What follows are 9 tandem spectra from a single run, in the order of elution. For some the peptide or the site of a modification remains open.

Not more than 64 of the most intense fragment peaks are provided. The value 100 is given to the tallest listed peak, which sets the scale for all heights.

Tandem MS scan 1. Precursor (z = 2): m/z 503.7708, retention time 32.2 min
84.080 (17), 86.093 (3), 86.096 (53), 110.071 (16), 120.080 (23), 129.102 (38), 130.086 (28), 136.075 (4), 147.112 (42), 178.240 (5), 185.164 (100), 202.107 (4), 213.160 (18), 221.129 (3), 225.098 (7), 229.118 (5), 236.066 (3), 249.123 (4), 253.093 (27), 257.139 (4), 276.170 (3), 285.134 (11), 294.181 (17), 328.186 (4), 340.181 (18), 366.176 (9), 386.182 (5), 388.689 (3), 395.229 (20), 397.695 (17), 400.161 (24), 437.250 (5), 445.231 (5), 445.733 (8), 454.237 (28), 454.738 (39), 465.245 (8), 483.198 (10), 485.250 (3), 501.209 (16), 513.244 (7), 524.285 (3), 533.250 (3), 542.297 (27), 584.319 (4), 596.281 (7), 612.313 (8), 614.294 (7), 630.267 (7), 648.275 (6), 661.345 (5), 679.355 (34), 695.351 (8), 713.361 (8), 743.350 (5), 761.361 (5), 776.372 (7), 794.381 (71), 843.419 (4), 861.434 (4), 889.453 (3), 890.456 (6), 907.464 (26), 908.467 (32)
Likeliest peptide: VLN[+0.9840]HFTFK (confidence 99%)
Chemical formula: C49H71N11O12; Precursor mass error: -1.3 ppm; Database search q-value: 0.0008; Residues whose order the peaks leave open: none
Peaks accounted for: 84.08 imm. K-NH3, 86.10 imm. L/I, 110.07 imm. H, 120.08 imm. F, 129.10 y1-H2O, 130.09 y1-NH3, 147.11 y1, 185.16 a2, 213.16 b2, 221.13 internal FT-CO, 225.10 internal N[+0.9840]H-CO, 229.12 internal LN[+0.9840], 249.12 internal FT, 253.09 internal N[+0.9840]H, 257.14 internal HF-CO, 276.17 y2-H2O, 285.13 internal HF, 294.18 y2, 328.19 b3, 340.18 y5(2+), 366.18 internal LN[+0.9840]H, 386.18 internal HFT, 388.69 y6-H2O(2+), 395.23 y3, 397.70 y6(2+), 400.16 internal N[+0.9840]HF, 437.25 a4, 445.23 y7-H2O(2+), 454.24 y7(2+), 465.25 b4, 501.21 internal N[+0.9840]HFT, 513.24 internal LN[+0.9840]HF, 524.29 y4-H2O, 533.25 internal HFTF, 542.30 y4, 584.32 a5, 612.31 b5, 661.35 y5-H2O, 679.36 y5, 695.35 b6-H2O, 713.36 b6, 776.37 y6-H2O, 794.38 y6, 889.45 y7-H2O, 907.46 y7

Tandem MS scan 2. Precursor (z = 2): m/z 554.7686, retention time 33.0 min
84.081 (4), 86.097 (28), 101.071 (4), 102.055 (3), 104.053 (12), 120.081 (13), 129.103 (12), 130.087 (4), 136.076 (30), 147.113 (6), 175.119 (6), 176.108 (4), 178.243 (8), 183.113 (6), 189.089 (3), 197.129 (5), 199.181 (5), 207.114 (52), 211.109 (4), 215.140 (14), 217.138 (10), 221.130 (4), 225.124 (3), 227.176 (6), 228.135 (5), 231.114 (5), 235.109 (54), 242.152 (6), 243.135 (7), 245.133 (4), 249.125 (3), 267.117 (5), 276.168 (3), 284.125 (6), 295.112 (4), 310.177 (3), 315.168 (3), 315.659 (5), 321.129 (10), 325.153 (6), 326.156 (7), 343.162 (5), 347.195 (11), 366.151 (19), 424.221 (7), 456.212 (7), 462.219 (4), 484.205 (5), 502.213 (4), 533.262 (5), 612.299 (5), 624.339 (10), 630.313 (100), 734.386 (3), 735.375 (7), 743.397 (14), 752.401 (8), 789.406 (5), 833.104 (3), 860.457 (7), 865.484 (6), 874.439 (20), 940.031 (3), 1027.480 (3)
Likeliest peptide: AYMIPADGE[+14.0157]K (confidence 85%)
Chemical formula: C49H77N11O16S; Precursor mass error: -4.0 ppm; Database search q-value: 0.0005; Residues whose order the peaks leave open: A1-Y2, G8-E9
Peaks accounted for: 84.08 imm. K-NH3, 86.10 imm. L/I, 104.05 imm. M, 129.10 y1-H2O, 130.09 y1-NH3, 136.08 imm. Y, 147.11 y1, 207.11 a2, 217.14 internal MI-CO, 235.11 b2, 245.13 internal MI, 267.12 internal YM-CO, 284.13 internal PAD, 295.11 internal YM, 315.66 y6(2+), 347.20 y3, 366.15 b3, 462.22 y4, 484.21 internal PADGE[+14.0157], 533.26 y5, 612.30 y6-H2O, 630.31 y6, 743.40 y7, 874.44 y8

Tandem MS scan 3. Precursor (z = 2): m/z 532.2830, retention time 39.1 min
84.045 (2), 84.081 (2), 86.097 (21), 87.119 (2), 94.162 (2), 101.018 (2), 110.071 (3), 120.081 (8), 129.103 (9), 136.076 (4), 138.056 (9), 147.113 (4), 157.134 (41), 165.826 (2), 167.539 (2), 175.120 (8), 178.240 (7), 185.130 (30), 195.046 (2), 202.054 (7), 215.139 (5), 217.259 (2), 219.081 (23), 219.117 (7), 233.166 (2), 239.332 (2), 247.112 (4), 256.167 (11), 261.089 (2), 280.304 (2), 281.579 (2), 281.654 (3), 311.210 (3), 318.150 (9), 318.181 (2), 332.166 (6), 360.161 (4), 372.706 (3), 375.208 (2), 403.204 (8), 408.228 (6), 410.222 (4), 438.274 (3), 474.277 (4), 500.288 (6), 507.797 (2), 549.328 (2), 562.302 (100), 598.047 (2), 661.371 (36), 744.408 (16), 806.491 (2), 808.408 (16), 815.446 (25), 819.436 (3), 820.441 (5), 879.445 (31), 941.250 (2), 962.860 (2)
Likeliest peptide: ALAM[+15.9949]VPFE[+14.0157]R (confidence 90%)
Chemical formula: C48H78N12O13S; Precursor mass error: -1.6 ppm; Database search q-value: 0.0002; Residues whose order the peaks leave open: A1-L2, P6-F7
Peaks accounted for: 86.10 imm. L/I, 120.08 imm. F, 157.13 a2, 175.12 y1, 185.13 b2, 219.08 internal AM[+15.9949], 219.12 internal M[+15.9949]V-CO, 247.11 internal M[+15.9949]V, 256.17 b3, 281.65 y4(2+), 318.15 internal AM[+15.9949]V, 318.18 y2, 332.17 internal LAM[+15.9949], 375.21 a4, 403.20 b4, 438.27 b5-CH4SO, 500.29 p-CH4SO(2+), 562.30 y4, 661.37 y5, 744.41 y6-CH4SO, 808.41 y6, 815.45 y7-CH4SO, 879.45 y7

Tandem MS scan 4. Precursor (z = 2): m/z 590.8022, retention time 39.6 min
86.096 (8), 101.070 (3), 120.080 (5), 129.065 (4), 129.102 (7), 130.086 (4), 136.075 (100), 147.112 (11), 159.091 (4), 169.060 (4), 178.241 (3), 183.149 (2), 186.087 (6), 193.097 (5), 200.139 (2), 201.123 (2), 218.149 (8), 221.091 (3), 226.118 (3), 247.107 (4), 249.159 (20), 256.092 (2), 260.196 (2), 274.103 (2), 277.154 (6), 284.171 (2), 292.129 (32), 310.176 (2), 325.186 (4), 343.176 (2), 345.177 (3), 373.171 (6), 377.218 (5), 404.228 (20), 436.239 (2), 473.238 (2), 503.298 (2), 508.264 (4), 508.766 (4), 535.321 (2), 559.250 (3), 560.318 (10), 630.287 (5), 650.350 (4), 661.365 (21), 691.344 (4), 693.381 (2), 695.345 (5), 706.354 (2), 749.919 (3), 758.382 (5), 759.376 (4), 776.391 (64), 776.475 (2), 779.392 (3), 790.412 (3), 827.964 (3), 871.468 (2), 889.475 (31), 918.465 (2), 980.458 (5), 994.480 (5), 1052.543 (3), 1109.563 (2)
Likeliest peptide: AGYLN[+0.9840]TGVWAK (confidence 99%)
Chemical formula: C55H81N13O16; Precursor mass error: -2.2 ppm; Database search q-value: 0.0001; Residues whose order the peaks leave open: none
Peaks accounted for: 86.10 imm. L/I, 101.07 a2, 129.07 b2, 129.10 y1-H2O, 130.09 y1-NH3, 136.08 imm. Y, 147.11 y1, 159.09 imm. W, 193.10 internal GY-CO, 200.14 y2-H2O, 201.12 y2-NH3, 218.15 y2, 221.09 internal GY, 249.16 internal YL-CO, 256.09 internal N[+0.9840]TG-H2O, 274.10 internal N[+0.9840]TG, 277.15 internal YL, 292.13 b3, 343.18 internal GVW, 373.17 internal N[+0.9840]TGV, 404.23 y3, 436.24 y8-H2O(2+), 503.30 y4, 560.32 y5, 661.37 y6, 758.38 y7-H2O, 776.39 y7, 871.47 y8-H2O, 889.48 y8, 1052.54 y9, 1109.56 y10

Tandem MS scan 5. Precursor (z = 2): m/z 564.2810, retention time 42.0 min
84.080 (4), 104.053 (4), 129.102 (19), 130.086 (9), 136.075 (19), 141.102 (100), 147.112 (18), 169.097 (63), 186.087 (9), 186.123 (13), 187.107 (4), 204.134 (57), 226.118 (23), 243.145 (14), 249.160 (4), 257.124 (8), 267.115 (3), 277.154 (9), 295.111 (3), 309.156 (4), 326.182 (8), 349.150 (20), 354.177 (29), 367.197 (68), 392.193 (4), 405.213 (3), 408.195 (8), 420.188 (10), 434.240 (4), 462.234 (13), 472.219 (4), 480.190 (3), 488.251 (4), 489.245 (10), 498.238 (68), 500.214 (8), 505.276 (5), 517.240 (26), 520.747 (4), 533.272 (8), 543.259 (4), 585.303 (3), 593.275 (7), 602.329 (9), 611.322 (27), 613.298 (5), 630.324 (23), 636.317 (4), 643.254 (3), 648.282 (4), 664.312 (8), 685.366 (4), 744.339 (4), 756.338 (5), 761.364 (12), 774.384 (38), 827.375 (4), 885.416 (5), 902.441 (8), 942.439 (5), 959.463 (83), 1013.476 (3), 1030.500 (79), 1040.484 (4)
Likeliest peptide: PAGQYIMYGK (confidence 99%)
Chemical formula: C52H78N12O14S; Precursor mass error: -0.6 ppm; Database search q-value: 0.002; Termini: one end was not made by the enzyme; Residues whose order the peaks leave open: none
Peaks accounted for: 84.08 imm. K-NH3, 104.05 imm. M, 129.10 y1-H2O, 130.09 y1-NH3, 136.08 imm. Y, 141.10 a2, 147.11 y1, 169.10 b2, 186.09 internal GQ, 186.12 y2-H2O, 187.11 y2-NH3, 204.13 y2, 226.12 b3, 249.16 internal YI-CO, 257.12 internal AGQ, 267.12 internal MY-CO, 277.15 internal YI, 295.11 internal MY, 326.18 a4, 349.15 internal GQY, 354.18 b4, 367.20 y3, 405.21 internal QYI, 408.20 internal YIM, 420.19 internal AGQY, 462.23 internal GQYI, 489.25 a5, 498.24 y4, 500.21 b5-NH3, 517.24 b5, 602.33 a6, 611.32 y5, 613.30 b6-NH3, 630.32 b6, 744.34 b7-NH3, 761.36 b7, 774.38 y6, 885.42 y7-NH3, 902.44 y7, 942.44 y8-NH3, 959.46 y8, 1013.48 y9-NH3, 1030.50 y9

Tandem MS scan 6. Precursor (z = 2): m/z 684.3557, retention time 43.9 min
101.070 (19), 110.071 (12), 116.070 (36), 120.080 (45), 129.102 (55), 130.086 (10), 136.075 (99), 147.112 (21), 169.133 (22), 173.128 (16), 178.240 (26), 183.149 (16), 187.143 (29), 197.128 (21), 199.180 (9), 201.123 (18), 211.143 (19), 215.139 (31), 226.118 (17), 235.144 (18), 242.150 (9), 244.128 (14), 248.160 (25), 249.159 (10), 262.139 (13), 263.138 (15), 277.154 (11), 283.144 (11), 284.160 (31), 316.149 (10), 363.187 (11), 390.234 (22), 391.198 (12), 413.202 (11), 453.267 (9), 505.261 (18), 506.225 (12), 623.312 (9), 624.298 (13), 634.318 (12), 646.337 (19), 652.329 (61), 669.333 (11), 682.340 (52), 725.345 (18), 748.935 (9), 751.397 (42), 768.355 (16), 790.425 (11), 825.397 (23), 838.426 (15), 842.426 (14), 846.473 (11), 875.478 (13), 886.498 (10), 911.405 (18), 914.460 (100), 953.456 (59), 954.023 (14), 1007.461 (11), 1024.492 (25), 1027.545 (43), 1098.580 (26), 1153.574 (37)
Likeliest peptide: LTSLDLTNFN[+0.9840]TK (confidence 95%)
Chemical formula: C60H98N14O22; Precursor mass error: -0.9 ppm; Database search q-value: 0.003; Residues whose order the peaks leave open: L1-T2, S3-L4, N8-F9
Peaks accounted for: 120.08 imm. F, 129.10 y1-H2O, 130.09 y1-NH3, 147.11 y1, 187.14 a2, 197.13 b2-H2O, 215.14 b2, 248.16 y2, 284.16 b3-H2O, 316.15 internal SLD, 363.19 y3, 624.30 y5, 725.35 y6, 838.43 y7, 953.46 y8, 1153.57 y10

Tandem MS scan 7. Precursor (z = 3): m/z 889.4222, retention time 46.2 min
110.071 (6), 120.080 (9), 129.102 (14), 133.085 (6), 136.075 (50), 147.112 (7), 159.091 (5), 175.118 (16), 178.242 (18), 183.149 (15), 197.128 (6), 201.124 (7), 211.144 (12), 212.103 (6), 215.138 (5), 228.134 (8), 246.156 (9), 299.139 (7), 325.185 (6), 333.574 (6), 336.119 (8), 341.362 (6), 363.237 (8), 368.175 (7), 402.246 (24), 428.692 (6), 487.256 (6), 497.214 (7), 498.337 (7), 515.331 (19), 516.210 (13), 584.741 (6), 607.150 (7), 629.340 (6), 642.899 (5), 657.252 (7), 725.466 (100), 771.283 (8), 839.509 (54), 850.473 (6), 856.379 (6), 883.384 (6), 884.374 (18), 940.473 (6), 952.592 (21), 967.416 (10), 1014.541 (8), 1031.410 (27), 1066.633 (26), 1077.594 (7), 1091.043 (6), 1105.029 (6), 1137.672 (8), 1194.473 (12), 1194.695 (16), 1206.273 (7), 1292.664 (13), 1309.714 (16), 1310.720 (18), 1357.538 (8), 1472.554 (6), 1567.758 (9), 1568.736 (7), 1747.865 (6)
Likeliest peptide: MVHEC[+57.0215]GGLM[+15.9949]YYDGANLNPLLGVAR (confidence 99%)
Chemical formula: C115H180N32O35S3; Precursor mass error: -0.1 ppm; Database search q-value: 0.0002; Residues whose order the peaks leave open: M1-H3, P18-L19, G21-V22
Peaks accounted for: 110.07 imm. H, 136.08 imm. Y, 175.12 y1, 183.15 internal PL-CO, 211.14 internal PL, 212.10 internal NP, 228.13 internal NL, 246.16 y2, 325.19 internal LNP, 336.12 internal YDG, 363.24 y7(2+), 368.18 b3, 402.25 y4, 497.21 b4, 515.33 y5, 516.21 b9(2+), 657.25 b5, 725.47 y7, 771.28 b7, 839.51 y8, 856.38 a8, 884.37 b8, 952.59 y9, 967.42 b9-CH4SO, 1031.41 b9, 1066.63 y10, 1137.67 y11, 1194.47 b10, 1194.70 y12, 1309.71 y13, 1310.72 y13+i, 1357.54 b11, 1472.55 b12

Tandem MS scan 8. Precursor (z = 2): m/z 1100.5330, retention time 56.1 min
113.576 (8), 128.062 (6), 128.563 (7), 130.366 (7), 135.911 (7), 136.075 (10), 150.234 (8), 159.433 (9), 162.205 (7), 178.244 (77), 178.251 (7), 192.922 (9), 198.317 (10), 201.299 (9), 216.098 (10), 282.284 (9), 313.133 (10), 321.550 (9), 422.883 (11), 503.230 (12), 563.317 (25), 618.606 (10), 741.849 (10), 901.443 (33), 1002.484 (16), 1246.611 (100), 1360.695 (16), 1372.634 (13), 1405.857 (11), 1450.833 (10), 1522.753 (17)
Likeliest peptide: TNYEGLYIPFTPTSIMD[-18.0106]GAK (confidence 30%)
Peaks accounted for: 136.08 imm. Y, 216.10 b2, 503.23 y5, 901.44 y9, 1002.48 y10, 1246.61 y12, 1522.75 y14

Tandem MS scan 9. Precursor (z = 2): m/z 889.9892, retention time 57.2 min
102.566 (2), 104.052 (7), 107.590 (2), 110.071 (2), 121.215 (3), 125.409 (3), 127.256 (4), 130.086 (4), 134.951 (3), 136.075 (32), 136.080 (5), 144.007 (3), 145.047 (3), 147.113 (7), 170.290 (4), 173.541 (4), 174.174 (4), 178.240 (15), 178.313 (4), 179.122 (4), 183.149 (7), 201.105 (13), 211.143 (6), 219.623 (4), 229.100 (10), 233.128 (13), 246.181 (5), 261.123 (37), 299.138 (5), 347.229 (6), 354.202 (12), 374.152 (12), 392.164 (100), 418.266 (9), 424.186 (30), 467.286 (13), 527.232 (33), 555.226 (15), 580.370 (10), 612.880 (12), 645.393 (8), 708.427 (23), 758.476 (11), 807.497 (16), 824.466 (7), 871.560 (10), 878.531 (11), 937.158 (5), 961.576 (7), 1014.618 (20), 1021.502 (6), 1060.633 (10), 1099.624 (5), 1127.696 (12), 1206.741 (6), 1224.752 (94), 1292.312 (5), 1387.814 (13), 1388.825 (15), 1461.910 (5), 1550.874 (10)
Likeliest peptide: MPYYPIE[+14.0157]LLQVATVK (confidence 45%); or MPYYPLE[+14.0157]LLQVATVK (confidence 45%)
Peaks accounted for, taking the likeliest candidate: 104.05 imm. M, 130.09 y1-NH3, 136.08 imm. Y, 147.11 y1, 183.15 internal PI-CO, 201.11 a2, 211.14 internal PI, 229.10 b2, 233.13 internal PY-CO, 246.18 y2, 261.12 internal PY, 347.23 y3, 354.20 internal PIE[+14.0157], 374.15 b3-H2O, 392.16 b3, 418.27 y4, 424.19 internal PYY, 467.29 internal PIE[+14.0157]L, 527.23 a4, 555.23 b4, 580.37 internal PIE[+14.0157]LL, 612.88 y11(2+), 645.39 y6, 708.43 internal PIE[+14.0157]LLQ, 758.48 y7, 824.47 y14(2+), 871.56 y8, 1014.62 y9, 1021.50 b8, 1127.70 y10, 1206.74 y11-H2O, 1224.75 y11, 1387.81 y12, 1388.83 y12+i, 1550.87 y13

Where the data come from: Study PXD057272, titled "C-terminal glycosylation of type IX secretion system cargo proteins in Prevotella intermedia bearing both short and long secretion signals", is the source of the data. The sample material stems from Prevotella intermedia ATCC 25611 = DSM 20706. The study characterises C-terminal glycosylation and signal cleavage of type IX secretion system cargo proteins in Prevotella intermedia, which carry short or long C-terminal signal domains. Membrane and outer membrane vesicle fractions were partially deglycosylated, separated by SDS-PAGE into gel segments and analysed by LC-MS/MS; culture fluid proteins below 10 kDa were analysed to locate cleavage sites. Experimental condition: strain: ATCC 25611; medium: brain-heart infusion and tryptic soy broth with hemin, vitamin K and cysteine; time: 24 h growth. Enzymatic digestion was performed using trypsin. Mass spectrometer: Orbitrap Fusion Lumos. Fragmentation method: HCD.